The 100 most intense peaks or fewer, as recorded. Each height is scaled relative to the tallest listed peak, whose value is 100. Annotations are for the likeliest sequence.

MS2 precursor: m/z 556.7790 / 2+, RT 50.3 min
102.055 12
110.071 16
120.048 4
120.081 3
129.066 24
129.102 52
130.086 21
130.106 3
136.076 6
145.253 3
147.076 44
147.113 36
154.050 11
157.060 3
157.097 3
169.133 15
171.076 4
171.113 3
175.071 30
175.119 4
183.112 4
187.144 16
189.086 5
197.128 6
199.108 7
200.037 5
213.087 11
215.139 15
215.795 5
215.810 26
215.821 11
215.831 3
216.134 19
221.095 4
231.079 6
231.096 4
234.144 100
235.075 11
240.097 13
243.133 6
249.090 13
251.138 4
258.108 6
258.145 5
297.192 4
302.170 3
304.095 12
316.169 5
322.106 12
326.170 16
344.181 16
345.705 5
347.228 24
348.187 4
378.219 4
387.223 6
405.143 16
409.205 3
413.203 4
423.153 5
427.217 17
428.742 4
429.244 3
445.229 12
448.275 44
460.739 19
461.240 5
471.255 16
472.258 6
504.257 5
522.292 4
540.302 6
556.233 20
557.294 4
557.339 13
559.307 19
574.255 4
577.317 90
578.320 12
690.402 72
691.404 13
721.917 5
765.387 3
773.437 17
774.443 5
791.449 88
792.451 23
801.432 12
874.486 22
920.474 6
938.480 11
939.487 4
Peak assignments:
ion	m/z
y1 +K	147.113
y2 +S	234.144
y3 +I	347.228
y4 +T	448.275
y5 +E	577.317
y6 +I	690.402
y6++	345.705
y7 +T	791.449
y8 +M[Oxidation]	938.480
b2 +SS	175.071
b3 +M[Oxidation]	322.106
b4 +T	423.153
y1-H2O	129.102
y1-NH3	130.086
y2-H2O	216.134
y5-H2O	559.307
y7-H2O	773.437
y7-H2O++	387.223
y8-CH4SO	874.486
y8-H2O	920.474
y8-H2O++	460.739
y9-H2O++	504.257
b2-H2O	157.060
b3-CH4SO	258.108
b3-H2O	304.095
b4-H2O	405.143
a2	147.076
int. TI-CO	187.144
int. TI-H2O	197.128
int. ET-H2O	213.087
int. TI	215.139
int. M[Oxidation]T-CO	221.095
int. M[Oxidation]T-H2O	231.079
int. ET	231.096
int. SM[Oxidation]	235.075
int. IE	243.133
int. M[Oxidation]T	249.090
int. TIS	302.170
int. TIE-H2O	326.170
int. TIE	344.181
int. TIET	445.229
E immonium	102.055
y1-H2O M+1	130.106
y8-H2O++ M+1	461.240
y5 M+1	578.320
y6 M+1	691.404
y7-H2O M+1	774.443
y7 M+1	792.451
y8 M+1	939.487
Top candidate: SSM[Oxidation]TIETISK
Reliability: 99%
Next best: n/a
Modified residues: oxidation on M3
Monoisotopic mass: 1111.5431 Da
Mass error: +0.3 ppm
Share of listed intensity explained: 75%
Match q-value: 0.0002

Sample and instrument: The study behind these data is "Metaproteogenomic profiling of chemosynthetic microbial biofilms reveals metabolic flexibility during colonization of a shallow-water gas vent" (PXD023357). Proteolysis was carried out with trypsin.